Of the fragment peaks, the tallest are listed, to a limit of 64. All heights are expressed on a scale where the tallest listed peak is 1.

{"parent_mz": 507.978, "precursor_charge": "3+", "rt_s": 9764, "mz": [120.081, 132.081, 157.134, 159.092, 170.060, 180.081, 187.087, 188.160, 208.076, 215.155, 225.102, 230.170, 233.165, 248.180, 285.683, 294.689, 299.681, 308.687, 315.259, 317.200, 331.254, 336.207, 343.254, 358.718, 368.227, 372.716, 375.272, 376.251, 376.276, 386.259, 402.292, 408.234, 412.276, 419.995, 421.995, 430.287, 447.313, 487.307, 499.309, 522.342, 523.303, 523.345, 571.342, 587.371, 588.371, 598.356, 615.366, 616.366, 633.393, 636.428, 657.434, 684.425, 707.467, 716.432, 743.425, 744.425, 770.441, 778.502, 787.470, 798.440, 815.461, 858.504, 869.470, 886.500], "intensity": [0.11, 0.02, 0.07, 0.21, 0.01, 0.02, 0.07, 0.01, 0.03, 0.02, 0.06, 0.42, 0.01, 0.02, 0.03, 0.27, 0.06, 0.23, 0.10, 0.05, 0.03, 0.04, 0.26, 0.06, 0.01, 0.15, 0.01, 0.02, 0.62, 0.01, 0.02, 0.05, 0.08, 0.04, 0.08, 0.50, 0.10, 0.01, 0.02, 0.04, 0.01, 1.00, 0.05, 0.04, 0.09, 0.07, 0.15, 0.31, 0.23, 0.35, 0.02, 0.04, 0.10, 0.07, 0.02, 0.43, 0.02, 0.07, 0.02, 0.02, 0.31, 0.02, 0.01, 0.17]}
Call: [TMT6plex]-ISWQAAIFK[TMT6plex]
Probability correct: 99%
Molecular formula: C68[13C]8H118N14[15N]2O16 | Calculated mass: 1520.9121 Da | Explained intensity: 71% | Cleavages seen: 8 of 8 | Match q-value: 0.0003 | Observed mass: 1520.912 Da
Assigned peaks:
- y1, 376.276
- y2, 523.345
- y3, 636.428
- y4, 707.467
- y5, 778.502
- b1, 343.254
- b2, 430.287
- b3, 616.366
- b4, 744.425
- b5, 815.461
- b6, 886.500
- b2-H2O, 412.276
- b3-H2O, 598.356
- b5-NH3, 798.440
- b6-NH3, 869.470
- a1, 315.259
- a2, 402.292
- a3, 588.371
- a4, 716.432
- a5, 787.470
- a6, 858.504
- imm. F, 120.081
- imm. W, 159.092
- tag ion, 230.170

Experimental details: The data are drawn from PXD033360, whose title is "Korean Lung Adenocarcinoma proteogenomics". Taxonomy: Homo sapiens. The sample: material: lung tissue; clinical group: never-smoker lung adenocarcinoma without EGFR or ALK alteration; extract: tryptic peptides, high-pH reversed-phase fraction, global proteome; fraction: 5. Proteins were proteolysed with trypsin. The spectra come from Q Exactive, and fragmentation was by HCD.